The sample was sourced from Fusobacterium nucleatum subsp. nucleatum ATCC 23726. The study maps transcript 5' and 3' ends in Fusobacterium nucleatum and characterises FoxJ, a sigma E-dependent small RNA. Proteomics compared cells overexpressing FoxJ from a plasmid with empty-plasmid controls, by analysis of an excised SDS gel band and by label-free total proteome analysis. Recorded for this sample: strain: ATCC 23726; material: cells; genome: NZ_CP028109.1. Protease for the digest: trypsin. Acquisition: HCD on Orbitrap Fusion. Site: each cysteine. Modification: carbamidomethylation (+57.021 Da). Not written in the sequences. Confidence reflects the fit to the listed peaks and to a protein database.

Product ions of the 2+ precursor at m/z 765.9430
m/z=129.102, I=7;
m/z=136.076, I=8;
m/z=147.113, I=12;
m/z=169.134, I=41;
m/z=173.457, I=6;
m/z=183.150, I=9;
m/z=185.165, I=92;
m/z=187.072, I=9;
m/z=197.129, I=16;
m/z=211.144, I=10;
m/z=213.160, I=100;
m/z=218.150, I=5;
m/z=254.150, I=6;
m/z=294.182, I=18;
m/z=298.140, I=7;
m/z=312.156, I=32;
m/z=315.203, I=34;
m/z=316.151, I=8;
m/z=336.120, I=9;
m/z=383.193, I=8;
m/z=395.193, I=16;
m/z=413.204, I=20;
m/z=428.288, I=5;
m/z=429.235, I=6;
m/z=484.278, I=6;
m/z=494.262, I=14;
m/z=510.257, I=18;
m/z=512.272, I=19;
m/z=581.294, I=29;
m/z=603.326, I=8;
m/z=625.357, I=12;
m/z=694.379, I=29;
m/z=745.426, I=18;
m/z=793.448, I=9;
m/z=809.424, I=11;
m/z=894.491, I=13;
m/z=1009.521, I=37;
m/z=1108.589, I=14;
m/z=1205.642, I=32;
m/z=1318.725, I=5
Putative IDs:
* IVLPVDTVIASEFK [99%]
Backbone bonds with an ion: 11 of 13
Fragment ions: {"129.102": "y1-H2O", "147.113": "y1", "169.134": "internal-PV-CO", "183.150": "internal-LP-CO", "185.165": "a2", "197.129": "internal-PV", "211.144": "internal-LP", "213.160": "b2", "294.182": "y2", "298.140": "internal-VDT-H2O", "312.156": "internal-PVD", "316.151": "internal-VDT", "413.204": "internal-PVDT", "429.235": "internal-DTVI", "510.257": "y4", "512.272": "internal-PVDTV", "581.294": "y5", "603.326": "y11++", "625.357": "internal-PVDTVI", "694.379": "y6", "793.448": "y7", "894.491": "y8", "1009.521": "y9", "1108.589": "y10", "1205.642": "y11", "1318.725": "y12"}